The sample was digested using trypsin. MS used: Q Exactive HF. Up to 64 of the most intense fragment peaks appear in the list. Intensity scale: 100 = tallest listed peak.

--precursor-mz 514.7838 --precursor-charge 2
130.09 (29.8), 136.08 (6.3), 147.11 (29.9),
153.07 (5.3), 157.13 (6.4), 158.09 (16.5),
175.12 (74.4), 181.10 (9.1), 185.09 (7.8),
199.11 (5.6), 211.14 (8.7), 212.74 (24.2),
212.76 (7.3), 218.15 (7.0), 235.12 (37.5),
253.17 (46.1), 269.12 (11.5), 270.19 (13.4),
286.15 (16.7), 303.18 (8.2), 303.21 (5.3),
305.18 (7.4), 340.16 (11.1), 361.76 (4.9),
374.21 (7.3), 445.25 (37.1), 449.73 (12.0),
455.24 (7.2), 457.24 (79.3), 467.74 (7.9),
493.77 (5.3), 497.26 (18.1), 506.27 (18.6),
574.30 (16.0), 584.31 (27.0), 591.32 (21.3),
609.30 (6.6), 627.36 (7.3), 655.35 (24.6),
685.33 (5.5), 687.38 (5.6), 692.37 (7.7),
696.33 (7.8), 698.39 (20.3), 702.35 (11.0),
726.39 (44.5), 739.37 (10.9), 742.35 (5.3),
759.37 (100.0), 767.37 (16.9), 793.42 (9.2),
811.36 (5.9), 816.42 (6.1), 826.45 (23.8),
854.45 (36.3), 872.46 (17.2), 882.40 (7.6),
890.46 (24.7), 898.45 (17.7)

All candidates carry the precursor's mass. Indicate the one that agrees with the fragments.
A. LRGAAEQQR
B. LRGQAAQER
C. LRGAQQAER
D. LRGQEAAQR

D, namely LRGQEAAQR.

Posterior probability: 99%
Fragment assignments: 175.12 -> y1 +R | 303.18 -> y2 +Q | 374.21 -> y3 +A | 445.25 -> y4 +A | 574.30 -> y5 +E | 702.35 -> y6 +Q | 759.37 -> y7 +G | 270.19 -> b2 +LR | 584.31 -> b5 +GQE | 655.35 -> b6 +A | 726.39 -> b7 +A | 854.45 -> b8 +Q | 158.09 -> y1-NH3 | 286.15 -> y2-NH3 | 685.33 -> y6-NH3 | 742.35 -> y7-NH3 | 898.45 -> y8-NH3 | 449.73 -> y8-NH3++ | 253.17 -> b2-NH3 | 627.36 -> a6 | 698.39 -> a7 | 826.45 -> a8 | 506.27 -> prec-NH3++